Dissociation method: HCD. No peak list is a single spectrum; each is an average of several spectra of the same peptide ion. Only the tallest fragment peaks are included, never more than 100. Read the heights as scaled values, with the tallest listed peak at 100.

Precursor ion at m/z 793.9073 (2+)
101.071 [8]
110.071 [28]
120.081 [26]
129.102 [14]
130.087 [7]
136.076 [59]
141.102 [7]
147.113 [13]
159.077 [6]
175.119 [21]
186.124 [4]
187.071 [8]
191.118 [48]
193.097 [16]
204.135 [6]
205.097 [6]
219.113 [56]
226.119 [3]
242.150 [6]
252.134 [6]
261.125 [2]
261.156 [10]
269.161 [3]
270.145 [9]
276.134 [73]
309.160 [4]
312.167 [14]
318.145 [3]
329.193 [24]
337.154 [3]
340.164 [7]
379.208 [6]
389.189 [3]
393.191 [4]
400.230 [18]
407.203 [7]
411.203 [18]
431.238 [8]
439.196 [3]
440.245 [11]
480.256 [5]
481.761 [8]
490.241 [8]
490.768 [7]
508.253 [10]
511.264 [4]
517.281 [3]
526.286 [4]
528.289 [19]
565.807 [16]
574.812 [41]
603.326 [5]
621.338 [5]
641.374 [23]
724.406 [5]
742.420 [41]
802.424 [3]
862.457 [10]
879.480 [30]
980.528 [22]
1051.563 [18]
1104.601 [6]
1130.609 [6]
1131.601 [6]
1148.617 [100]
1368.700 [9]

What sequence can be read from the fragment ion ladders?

The precursor ion at m/z 793.9073 carries charge 2+, so its neutral mass is 1585.800 Da.

Reading the y ions from the C-terminus, with water plus a proton (19.018) as the start:
y1 175.119: +156.101 = R
y3 329.193: +154.074 = a gap that could be G + P
y4 400.230: +71.037 = A
y5 528.289: +128.059 = Q
y6 641.374: +113.085 = L/I
y7 742.420: +101.046 = T
y8 879.480: +137.060 = H
y9 980.528: +101.048 = T
y10 1051.563: +71.035 = A
y11 1148.617: +97.054 = P
y13 1368.700: +220.083 = a gap that could be G + Y
From the last y ion to the intact peptide (MH+): 218.11 = a gap that could be A + F

b ions, from the N-terminus, starting at a proton (1.007):
b2 219.113: +218.106 = a gap that could be A + F
b3 276.134: +57.021 = G
b4 439.196: +163.062 = Y

The steps fix <gap 218.106>GYPATHTLQA<gap 154.074>R, where a mass stands for residues that they leave open. Any L could be I.

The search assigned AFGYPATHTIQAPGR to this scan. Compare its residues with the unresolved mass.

Gap 218.106 -> AF (218.106)
Gap 154.074 -> PG (154.074)
Its calculated mass is 1585.800 Da, and the precursor gives 1585.800.

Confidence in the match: 99%
What each peak is: 1148.617: y11; 276.134: b3; 136.076: imm. Y; 219.113: b2; 191.118: a2; 574.812: y11++; 742.420: y7; 879.480: y8; 110.071: imm. H; 120.081: imm. F; 329.193: y3; 641.374: y6; 980.528: y9; 175.119: y1; 528.289: y5; 411.203: a4; 400.230: y4; 1051.563: y10; 565.807: y11-H2O++; 312.167: y3-NH3; 440.245: y8++; 862.457: y8-NH3; 508.253: internal PATHT; 1368.700: y13; 270.145: internal PAT; 431.238: y8-H2O++; 481.761: y9-H2O++; 101.071: imm. Q; 340.164: internal THT; 490.768: y9++; 407.203: internal PATH; 1131.601: y11-NH3; 252.134: internal PAT-H2O; 1130.609: y11-H2O; 205.097: internal FG; 242.150: internal IQ; 724.406: y7-H2O; 621.338: internal PATHTI; 480.256: internal HTIQ; 526.286: y10++; 511.264: y5-NH3; 439.196: b4; 226.119: internal APG; 517.281: y10-H2O++; 318.145: internal GYP; 261.125: internal YP